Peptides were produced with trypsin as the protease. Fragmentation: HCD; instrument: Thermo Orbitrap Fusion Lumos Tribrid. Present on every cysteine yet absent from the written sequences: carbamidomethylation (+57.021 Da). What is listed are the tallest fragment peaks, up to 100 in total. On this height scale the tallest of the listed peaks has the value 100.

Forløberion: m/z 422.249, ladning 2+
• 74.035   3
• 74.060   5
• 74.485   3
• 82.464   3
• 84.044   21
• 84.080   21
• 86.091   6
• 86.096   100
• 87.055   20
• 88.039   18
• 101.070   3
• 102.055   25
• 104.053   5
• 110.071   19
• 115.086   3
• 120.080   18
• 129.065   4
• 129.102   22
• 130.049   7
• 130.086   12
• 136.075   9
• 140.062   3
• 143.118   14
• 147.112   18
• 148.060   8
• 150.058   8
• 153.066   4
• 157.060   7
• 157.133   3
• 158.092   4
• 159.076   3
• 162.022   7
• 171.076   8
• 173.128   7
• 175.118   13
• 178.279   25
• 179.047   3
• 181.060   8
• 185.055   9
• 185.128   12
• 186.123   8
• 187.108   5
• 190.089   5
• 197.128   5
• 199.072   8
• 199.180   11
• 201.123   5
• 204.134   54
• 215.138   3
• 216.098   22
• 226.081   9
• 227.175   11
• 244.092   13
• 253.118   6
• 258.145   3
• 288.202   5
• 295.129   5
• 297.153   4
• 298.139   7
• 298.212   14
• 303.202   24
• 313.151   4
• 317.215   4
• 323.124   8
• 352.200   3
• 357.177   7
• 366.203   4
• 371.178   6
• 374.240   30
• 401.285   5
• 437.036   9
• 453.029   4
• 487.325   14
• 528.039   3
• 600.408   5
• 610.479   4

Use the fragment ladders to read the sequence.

The 2+ precursor ion, m/z 422.249, has neutral mass 842.483 Da.

We read the y series from the C-terminus, starting from water plus a proton (19.018):
y1 147.112: +128.094 = K
y2 204.134: +57.022 = G
y3 303.202: +99.068 = V
y4 374.240: +71.038 = A
y5 487.325: +113.085 = L/I
y6 600.408: +113.083 = L/I
Step from the last y ion to MH+: 243.08 = a mass that would fit D + Q, or E + N, or G + W

b ladder, starting at 1.007 for a proton, read from the N-terminus:
b2 244.092: +243.085 = a mass that would fit D + Q, or E + N, or G + W
b3 357.177: +113.085 = L/I

Reading, N- to C-terminus: <gap 243.085>LLAVGK (unresolved stretches are given as masses). L stands for leucine or isoleucine, which have the same mass.

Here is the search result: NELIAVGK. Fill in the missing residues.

The gap of 243.085 is NE, calculated 243.086.
The whole peptide comes to 842.486 Da, against 842.483 measured.

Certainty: 0.99
Fragment assignments:
84.044,E-H2O immonium
84.080,K-NH3 immonium
86.096,L/I immonium
87.055,a(1)
102.055,E immonium
129.102,y(1)-H2O
130.086,y(1)-NH3
147.112,y(1)
157.133,internal IA-CO
185.128,internal IA
186.123,y(2)-H2O
187.108,y(2)-NH3
199.180,internal LI-CO
204.134,y(2)
216.098,a(2)
226.081,b(2)-H2O
227.175,internal LI
244.092,b(2)
298.212,internal LIA
303.202,y(3)
357.177,b(3)
374.240,y(4)
487.325,y(5)
600.408,y(6)